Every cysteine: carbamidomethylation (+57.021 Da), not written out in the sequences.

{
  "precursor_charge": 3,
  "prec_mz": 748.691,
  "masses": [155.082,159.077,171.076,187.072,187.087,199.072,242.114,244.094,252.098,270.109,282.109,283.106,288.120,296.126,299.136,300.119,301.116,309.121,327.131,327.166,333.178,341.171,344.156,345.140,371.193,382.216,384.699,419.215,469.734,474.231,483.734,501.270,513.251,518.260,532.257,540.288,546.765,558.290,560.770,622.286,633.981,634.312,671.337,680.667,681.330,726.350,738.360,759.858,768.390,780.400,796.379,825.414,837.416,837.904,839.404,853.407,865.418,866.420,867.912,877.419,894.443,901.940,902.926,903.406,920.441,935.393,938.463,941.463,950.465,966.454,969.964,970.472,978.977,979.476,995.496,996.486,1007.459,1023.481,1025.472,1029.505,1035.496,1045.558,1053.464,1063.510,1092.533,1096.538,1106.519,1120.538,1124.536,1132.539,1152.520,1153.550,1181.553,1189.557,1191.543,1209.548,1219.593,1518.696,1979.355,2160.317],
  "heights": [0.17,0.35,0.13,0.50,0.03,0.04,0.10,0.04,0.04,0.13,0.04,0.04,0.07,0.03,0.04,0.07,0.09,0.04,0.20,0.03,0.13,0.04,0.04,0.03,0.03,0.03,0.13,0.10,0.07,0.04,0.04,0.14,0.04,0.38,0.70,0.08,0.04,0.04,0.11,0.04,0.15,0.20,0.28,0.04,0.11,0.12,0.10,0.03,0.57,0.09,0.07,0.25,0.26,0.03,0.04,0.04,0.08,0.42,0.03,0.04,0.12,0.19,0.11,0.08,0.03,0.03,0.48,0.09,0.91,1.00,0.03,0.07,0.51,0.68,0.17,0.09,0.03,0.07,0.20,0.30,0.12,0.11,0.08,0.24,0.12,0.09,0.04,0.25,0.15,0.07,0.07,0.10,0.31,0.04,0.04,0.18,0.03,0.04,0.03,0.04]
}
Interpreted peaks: -
Suggested sequence: none found

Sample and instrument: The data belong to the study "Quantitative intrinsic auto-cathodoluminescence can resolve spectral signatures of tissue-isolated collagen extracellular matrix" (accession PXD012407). Mass spectrometer used: Q Exactive.